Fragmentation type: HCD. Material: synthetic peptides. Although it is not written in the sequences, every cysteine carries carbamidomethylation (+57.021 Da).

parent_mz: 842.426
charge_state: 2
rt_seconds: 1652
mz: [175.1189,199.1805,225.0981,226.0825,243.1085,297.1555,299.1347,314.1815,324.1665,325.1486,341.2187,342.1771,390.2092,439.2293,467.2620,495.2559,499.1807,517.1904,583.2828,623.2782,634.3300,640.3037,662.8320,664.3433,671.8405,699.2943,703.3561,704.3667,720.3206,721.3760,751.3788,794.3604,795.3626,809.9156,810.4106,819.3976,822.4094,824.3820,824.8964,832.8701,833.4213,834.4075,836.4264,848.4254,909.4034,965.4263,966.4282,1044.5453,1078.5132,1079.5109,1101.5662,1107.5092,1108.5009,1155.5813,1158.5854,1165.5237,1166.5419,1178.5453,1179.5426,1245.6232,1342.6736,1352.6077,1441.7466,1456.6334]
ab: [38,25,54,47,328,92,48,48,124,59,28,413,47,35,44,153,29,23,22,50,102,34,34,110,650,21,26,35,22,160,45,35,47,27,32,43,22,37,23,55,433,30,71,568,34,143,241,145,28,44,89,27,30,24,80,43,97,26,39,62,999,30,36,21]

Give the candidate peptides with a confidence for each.
QNVPSGGPVPSPQTYR
P(correct): 0.99

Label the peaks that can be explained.
175.1189 [y1], 225.0981 [b2-H2O], 226.0825 [b2-NH3], 243.1085 [b2], 299.1347 [internal PSGG], 314.1815 [a3], 324.1665 [b3-H2O], 325.1486 [b3-NH3], 342.1771 [b3], 439.2293 [b4], 495.2559 [internal PSGGPV], 583.2828 [b6], 623.2782 [b7-NH3], 640.3037 [b7], 662.8320 [y13-H2O(2+)], 664.3433 [y5], 671.8405 [y13(2+)], 721.3760 [y14(2+)], 751.3788 [y6], 819.3976 [b9-NH3], 833.4213 [precursor-H2O(2+)], 836.4264 [b9], 848.4254 [y7], 1044.5453 [y9], 1101.5662 [y10], 1158.5854 [y11], 1245.6232 [b13], 1342.6736 [y13], 1441.7466 [y14]

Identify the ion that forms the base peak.
Peak at m/z 1342.6736, assigned y13: the last 13 residues (PSGGPVPSPQTYR), charge 1+.

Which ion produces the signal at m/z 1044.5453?
Peak at m/z 1044.5453, assigned y9: the last 9 residues (PVPSPQTYR), charge 1+.

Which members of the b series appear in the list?
b2, b3, b4, b6, b7, b9 and b13.

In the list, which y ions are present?
y1, y5, y6, y7, y9, y10, y11, y13 and y14.